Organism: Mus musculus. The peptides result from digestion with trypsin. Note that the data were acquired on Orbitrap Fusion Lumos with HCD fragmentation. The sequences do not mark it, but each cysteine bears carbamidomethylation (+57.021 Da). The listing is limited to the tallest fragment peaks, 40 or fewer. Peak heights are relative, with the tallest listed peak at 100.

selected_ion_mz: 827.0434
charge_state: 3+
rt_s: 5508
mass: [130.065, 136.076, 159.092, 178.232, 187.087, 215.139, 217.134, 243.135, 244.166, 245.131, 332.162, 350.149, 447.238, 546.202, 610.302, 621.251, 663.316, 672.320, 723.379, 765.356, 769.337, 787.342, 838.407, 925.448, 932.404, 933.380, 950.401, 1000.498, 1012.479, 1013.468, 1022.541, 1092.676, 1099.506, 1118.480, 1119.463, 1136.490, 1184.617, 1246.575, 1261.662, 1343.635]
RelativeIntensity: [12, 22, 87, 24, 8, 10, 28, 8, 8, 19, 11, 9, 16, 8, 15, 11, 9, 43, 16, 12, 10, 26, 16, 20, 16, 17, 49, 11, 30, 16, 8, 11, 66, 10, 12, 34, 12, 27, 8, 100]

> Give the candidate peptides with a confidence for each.
MGGDGQLQYWPFSSSDLYNWK
Confidence: high, 99%

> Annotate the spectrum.
447.238 [y3]; 610.302 [y4]; 723.379 [y5]; 838.407 [y6]; 925.448 [y7]; 1012.479 [y8]; 1099.506 [y9]; 1246.575 [y10]; 1343.635 [y11]; 672.320 [y11^2]; 765.356 [y12^2]; 546.202 [b6]; 787.342 [b8]; 950.401 [b9]; 1136.490 [b10]; 663.316 [y11-18^2]; 769.337 [b8-18]; 932.404 [b9-18]; 933.380 [b9-17]; 1118.480 [b10-18]; 1119.463 [b10-17]; 217.134 [PF-28 internal]; 245.131 [PF internal]; 332.162 [PFS internal]; 350.149 [YW internal]; 621.251 [PFSSSD internal]; 136.076 [Imm-Y]; 159.092 [Imm-W]

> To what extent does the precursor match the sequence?
Referenced to the computed m/z of 827.0390, the error is +5.4 ppm.

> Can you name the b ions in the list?
b6, b8, b9 and b10.